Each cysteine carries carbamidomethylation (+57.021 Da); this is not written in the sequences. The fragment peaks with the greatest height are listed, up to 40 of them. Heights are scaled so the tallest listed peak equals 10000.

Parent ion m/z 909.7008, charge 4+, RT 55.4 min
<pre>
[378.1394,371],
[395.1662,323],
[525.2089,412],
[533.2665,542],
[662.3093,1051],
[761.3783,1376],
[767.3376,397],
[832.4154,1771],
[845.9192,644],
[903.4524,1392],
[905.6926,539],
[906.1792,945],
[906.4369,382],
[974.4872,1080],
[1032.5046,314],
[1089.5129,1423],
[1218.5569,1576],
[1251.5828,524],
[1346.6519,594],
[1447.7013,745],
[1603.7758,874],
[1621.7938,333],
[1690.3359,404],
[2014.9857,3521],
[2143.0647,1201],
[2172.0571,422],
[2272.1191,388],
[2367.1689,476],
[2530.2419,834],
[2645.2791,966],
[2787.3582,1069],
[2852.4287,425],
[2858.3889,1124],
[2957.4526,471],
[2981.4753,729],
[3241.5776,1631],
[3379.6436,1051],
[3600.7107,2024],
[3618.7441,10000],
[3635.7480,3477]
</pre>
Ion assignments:
533.2665 y5
662.3093 y6 +E
761.3783 y7 +V
832.4154 y8 +A
903.4524 y9 +A
974.4872 y10 +A
1089.5129 y11 +D
1218.5569 y12 +E
1346.6519 y13 +K
1447.7013 y14 +T
2014.9857 y19
2143.0647 y20 +K
2367.1689 y22 +SH
2852.4287 y27
2981.4753 y28 +E
395.1662 b3 +QEH
1621.7938 b14
378.1394 b3-NH3
525.2089 b4-NH3
767.3376 b6-NH3
1603.7758 b14-H2O
2172.0571 b19-NH3
2272.1191 b20-H2O
2530.2419 b22-NH3
2645.2791 b23-NH3
2787.3582 b25-NH3
2858.3889 b26-NH3
2957.4526 b27-NH3
Candidates:
  QEHFLEVASEVSHKPVEEITKEDAAAVESAEAR: 99%
Modifications: none | Backbone bonds with an ion: 16 of 32 | From protein: SMP domain-containing protein (SMACR_03184, A0A8S9A5M4) | Protein positions: 62-94 | Organism: Sordaria macrospora | Order not shown by the fragments: Q1-H3, F4-L5, V7-V11, S12-H13, P15-I19, S29-R33

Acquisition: The sample comes from Sordaria macrospora. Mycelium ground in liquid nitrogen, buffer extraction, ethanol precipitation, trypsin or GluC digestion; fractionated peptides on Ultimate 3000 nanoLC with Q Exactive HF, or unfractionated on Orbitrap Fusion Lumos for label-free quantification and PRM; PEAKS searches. Recorded for this sample: strain: R19027 (wild type); genotype: wild type; genome: PRJNA391581; material: mycelium; time: 7 days; medium: BMM liquid medium; method: trypsin digestion, pH 8. Proteolytic enzyme: trypsin.